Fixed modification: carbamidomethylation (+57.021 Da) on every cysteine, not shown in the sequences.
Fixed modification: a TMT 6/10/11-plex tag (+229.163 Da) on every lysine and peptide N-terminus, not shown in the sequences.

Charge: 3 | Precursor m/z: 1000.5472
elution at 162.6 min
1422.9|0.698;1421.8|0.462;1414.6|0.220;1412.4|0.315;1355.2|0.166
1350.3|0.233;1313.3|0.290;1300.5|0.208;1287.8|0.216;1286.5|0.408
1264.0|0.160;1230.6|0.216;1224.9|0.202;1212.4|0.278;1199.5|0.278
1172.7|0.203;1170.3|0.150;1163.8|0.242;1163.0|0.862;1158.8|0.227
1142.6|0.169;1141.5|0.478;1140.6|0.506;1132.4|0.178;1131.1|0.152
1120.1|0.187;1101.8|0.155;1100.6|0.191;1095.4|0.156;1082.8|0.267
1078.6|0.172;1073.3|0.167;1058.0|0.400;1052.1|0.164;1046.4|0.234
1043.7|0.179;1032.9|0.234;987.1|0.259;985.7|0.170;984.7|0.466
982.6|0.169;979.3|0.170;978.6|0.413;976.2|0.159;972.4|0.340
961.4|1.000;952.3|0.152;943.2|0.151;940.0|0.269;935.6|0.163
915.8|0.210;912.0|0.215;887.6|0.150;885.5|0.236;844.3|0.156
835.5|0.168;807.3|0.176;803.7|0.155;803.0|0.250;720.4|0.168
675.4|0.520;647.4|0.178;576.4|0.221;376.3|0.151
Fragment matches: 376.3 [y1 +K]; 720.4 [y4 +CIA]; 835.5 [y5 +D]; 1078.6 [y8 +AAT]; 1058.0 [y18²⁺]; 1163.0 [y20²⁺ +PL]; 1286.5 [y22²⁺ +FV]; 1350.3 [y23²⁺ +Q]; 576.4 [b3 +AQF]; 675.4 [b4 +V]; 885.5 [b6 +PL]; 982.6 [b7 +P]; 803.0 [b13²⁺]; 912.0 [b15²⁺ +FA]; 961.4 [b16²⁺ +V]; 1032.9 [b18²⁺ +AA]; 1140.6 [b20²⁺ +TD]; 1230.6 [y10-H2O]; 647.4 [a4]
Best match: AQFVPLPVSVSVEFAVAATDCIAK with a sodium ion in place of a proton (+21.982 Da) (unlocalised), 0.40
Precursor neutral mass: 2998.620 Da

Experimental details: Sample from Homo sapiens. Digestion: trypsin. Recorded with CID fragmentation (instrument: Orbitrap Fusion Lumos). Expect fragment mass errors of up to 0.5 m/z.